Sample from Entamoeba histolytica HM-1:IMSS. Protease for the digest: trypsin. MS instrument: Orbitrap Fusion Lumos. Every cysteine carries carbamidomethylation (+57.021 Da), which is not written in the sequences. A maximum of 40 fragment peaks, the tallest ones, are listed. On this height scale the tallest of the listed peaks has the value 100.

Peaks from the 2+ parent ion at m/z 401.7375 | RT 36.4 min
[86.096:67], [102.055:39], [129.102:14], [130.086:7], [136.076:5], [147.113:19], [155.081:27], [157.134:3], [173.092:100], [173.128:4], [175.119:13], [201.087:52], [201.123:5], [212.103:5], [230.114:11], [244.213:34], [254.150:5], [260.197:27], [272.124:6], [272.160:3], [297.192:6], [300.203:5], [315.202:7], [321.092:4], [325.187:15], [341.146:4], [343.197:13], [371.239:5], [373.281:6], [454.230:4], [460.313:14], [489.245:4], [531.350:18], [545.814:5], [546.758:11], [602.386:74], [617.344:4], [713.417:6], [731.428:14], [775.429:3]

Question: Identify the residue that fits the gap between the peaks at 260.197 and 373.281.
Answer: The gap comes to 113.084. The residue that fits is leucine or isoleucine (L/I), residue mass 113.084.

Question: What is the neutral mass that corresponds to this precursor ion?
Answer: Applying (m/z − 1.00728) × 2 yields 801.460 Da.

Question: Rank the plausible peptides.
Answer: AEAASILK (very strong, 99%)

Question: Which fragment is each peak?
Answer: 86.096 is imm L/I, 102.055 is imm E, 129.102 is y1-H2O, 130.086 is y1-NH3, 147.113 is y1, 173.092 is a2, 173.128 is int SI-CO, 201.087 is b2, 201.123 is int SI, 212.103 is int AAS-H2O, 230.114 is int AAS, 254.150 is int ASI-H2O, 260.197 is y2, 272.124 is b3, 272.160 is int ASI, 343.197 is int AASI, 373.281 is y3, 460.313 is y4, 531.350 is y5, 602.386 is y6, 713.417 is y7-H2O, 731.428 is y7

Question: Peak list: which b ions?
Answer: b2 and b3.

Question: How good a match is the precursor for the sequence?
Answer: Error in ppm: +1.0 (calculated m/z 401.7371).

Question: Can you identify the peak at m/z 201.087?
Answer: The ion at m/z 201.087 is b2, corresponding to the first 2 residues (AE), charge 1+.